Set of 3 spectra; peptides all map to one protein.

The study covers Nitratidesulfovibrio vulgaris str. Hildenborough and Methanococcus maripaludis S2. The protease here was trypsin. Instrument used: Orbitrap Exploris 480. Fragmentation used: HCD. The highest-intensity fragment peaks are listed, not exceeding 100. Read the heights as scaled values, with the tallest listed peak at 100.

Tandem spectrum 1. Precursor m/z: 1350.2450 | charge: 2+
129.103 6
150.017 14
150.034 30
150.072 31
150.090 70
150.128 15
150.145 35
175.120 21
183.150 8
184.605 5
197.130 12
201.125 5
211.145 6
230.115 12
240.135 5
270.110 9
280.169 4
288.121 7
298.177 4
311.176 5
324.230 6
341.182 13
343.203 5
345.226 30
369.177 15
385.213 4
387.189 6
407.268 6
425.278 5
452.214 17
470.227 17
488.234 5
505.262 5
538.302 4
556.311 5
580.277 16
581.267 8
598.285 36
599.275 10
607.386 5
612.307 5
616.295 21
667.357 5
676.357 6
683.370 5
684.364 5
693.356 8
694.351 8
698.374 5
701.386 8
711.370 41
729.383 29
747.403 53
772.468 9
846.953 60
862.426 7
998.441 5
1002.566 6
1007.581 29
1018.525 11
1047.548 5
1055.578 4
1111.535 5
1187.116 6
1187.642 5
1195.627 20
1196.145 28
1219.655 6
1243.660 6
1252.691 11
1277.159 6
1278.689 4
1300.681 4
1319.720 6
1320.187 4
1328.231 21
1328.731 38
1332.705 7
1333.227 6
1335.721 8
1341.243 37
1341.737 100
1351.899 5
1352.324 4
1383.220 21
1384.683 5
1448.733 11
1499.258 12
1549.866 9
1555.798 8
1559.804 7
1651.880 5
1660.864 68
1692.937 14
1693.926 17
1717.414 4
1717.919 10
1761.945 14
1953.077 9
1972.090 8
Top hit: VPIPTVSVVDFTAILERDATTEGLR [firm]
Ion assignments: 175.12 y1 | 345.23 y3 | 676.36 y6 | 747.40 y7 | 862.43 y8 | 1018.53 y9 | 846.95 y15^2+ | 1195.63 y22^2+ | 1300.68 y24^2+ | 197.13 b2 | 407.27 b4 | 607.39 b6 | 1007.58 b10 | 1953.08 b18 | 729.38 y7-18 | 1187.12 y22-17^2+ | 1243.66 y23-17^2+ | 1341.24 p-18^2+ | 1341.74 p-17^2+ | 280.17 PTV-18 internal | 298.18 PTV internal | 385.21 PTVS internal
Looks chimeric with: EGTVTQIPILTMPDDDITHPIPDLTGYITEGQIVLSR (3+), giving 288.12 b3 | 387.19 b4 | 488.23 b5 | 616.30 b6 | 772.47 y7 | 1002.57 y9 | 1549.87 y14 | 1761.95 y16 | 1972.09 y18

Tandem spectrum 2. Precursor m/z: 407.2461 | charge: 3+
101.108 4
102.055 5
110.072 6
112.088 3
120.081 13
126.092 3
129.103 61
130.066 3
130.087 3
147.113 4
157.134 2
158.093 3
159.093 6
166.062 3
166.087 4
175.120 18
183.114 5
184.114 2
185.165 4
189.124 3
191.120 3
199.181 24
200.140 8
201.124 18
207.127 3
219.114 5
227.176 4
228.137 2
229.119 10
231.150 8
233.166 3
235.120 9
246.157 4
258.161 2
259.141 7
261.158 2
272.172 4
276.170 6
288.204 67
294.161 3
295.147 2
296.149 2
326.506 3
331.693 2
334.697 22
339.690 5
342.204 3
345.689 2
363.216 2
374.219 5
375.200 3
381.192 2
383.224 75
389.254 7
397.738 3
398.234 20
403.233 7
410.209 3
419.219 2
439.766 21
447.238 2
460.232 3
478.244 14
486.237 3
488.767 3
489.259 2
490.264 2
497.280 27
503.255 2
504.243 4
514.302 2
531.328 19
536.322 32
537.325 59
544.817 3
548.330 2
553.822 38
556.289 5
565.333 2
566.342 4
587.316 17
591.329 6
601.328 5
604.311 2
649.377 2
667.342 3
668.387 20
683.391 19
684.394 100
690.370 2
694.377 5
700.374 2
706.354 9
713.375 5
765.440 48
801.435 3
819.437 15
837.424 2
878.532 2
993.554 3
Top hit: ILDLPHKDLR [firm]
Ion assignments: 175.12 y1 | 288.20 y2 | 403.23 y3 | 531.33 y4 | 668.39 y5 | 334.70 y5^2+ | 765.44 y6 | 383.22 y6^2+ | 878.53 y7 | 439.77 y7^2+ | 993.55 y8 | 497.28 y8^2+ | 553.82 y9^2+ | 227.18 b2 | 342.20 b3 | 158.09 y1-17 | 514.30 y4-17 | 374.22 y6-18^2+ | 488.77 y8-17^2+ | 544.82 y9-18^2+ | 199.18 a2 | 201.12 LD-28 internal | 207.13 PH-28 internal | 229.12 LD internal | 235.12 PH internal | 363.22 PHK internal | 381.19 HKD internal | 478.24 PHKD internal | 591.33 PHKDL internal | 101.11 imm. K | 110.07 imm. H | 112.09 imm. R-17

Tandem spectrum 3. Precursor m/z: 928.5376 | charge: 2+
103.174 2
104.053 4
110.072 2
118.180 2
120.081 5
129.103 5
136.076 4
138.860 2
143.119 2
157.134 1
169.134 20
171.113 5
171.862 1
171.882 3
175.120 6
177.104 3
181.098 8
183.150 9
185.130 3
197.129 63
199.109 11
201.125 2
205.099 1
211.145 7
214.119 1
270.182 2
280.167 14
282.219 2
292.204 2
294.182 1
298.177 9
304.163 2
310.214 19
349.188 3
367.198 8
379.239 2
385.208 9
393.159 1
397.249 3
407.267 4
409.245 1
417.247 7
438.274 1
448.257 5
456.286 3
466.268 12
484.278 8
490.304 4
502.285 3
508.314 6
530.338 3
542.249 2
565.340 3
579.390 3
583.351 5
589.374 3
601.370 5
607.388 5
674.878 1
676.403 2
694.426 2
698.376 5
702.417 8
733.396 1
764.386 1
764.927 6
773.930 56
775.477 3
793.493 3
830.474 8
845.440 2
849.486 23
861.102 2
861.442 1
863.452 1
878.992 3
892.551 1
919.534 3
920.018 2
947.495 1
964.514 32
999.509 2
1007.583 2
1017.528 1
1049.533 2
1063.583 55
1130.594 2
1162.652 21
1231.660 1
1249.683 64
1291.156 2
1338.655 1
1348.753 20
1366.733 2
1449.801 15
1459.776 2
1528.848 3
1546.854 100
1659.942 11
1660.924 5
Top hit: VPIPTVSVVDFTAILER [firm]
Ion assignments: 175.12 y1 | 304.16 y2 | 417.25 y3 | 530.34 y4 | 601.37 y5 | 702.42 y6 | 849.49 y7 | 964.51 y8 | 1063.58 y9 | 1162.65 y10 | 1249.68 y11 | 1348.75 y12 | 674.88 y12^2+ | 1449.80 y13 | 1546.85 y14 | 773.93 y14^2+ | 1659.94 y15 | 830.47 y15^2+ | 878.99 y16^2+ | 197.13 b2 | 310.21 b3 | 407.27 b4 | 508.31 b5 | 607.39 b6 | 793.49 b8 | 892.55 b9 | 1007.58 b10 | 947.50 y8-17 | 1528.85 y14-18 | 764.93 y14-18^2+ | 292.20 b3-18 | 490.30 b5-18 | 589.37 b6-18 | 676.40 b7-18 | 775.48 b8-18 | 169.13 a2 | 282.22 a3 | 579.39 a6 | 919.53 p-18^2+ | 920.02 p-17^2+ | 157.13 AI-28 internal | 171.11 PT-28 internal | 181.10 PT-18 internal | 183.15 PI-28 internal | 185.13 AI internal | 199.11 PT internal | 201.13 TV internal | 211.15 PI internal | 280.17 PTV-18 internal | 298.18 PTV internal | 385.21 PTVS internal | 409.25 PIPT internal | 484.28 PTVSV internal | 583.35 PTVSVV internal | 120.08 imm. F

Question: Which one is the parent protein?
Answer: Glyceraldehyde-3-phosphate dehydrogenase (gap-1, Q72EL3, Nitratidesulfovibrio vulgaris).

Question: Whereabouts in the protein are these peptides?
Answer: ILDLPHKDLR (190-199), VPIPTVSVVDFTAILER (237-253), VPIPTVSVVDFTAILERDATTEGLR (237-261).

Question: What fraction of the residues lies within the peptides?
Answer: 10% of the protein: 35 of 338 residues.